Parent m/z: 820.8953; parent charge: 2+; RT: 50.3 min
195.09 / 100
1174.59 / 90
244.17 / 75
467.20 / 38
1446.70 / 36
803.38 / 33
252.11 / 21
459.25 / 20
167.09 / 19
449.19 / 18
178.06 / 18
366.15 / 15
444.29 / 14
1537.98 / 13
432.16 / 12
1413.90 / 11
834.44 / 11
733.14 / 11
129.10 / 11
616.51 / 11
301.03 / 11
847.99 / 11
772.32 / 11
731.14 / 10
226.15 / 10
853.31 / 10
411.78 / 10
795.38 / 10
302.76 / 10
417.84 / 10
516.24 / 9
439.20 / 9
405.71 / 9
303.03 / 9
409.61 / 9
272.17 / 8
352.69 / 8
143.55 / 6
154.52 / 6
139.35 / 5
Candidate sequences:
* GHGNTPGWFLDNTPK | near certain
Calculated mass: 1639.7743 Da | Backbone bonds with an ion: 7 of 14 | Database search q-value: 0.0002 | Protein: Transketolase (THSYN_04815, A0A2K8U430) | Position in protein: 195-209 | Stretches of unproven order: G1-H2, P6-W8, F9-D11, N12-T13, P14-K15
Assigned peaks: 129.10 y1-H2O+, 167.09 a2+, 195.09 b2+, 226.15 y2-H2O+, 244.17 y2+, 252.11 b3+, 366.15 b4+, 439.20 a5+, 449.19 b5-H2O+, 459.25 y4+, 467.20 b5+, 834.44 y7+, 1174.59 y10+, 1446.70 y13+

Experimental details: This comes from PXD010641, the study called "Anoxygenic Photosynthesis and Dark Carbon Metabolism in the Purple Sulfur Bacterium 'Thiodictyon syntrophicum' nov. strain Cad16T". Sample from Candidatus Thiodictyon syntrophicum str. Cad16. Experimental condition: strain: Cad16T; genome: GCA_002813775.1; material: cells from in situ dialysis bag culture; medium: autotrophic Pfennig's medium II; setting: Lake Cadagno chemocline, in situ. The sample was digested using trypsin. Fragment spectra were generated by HCD and measured on Q Exactive.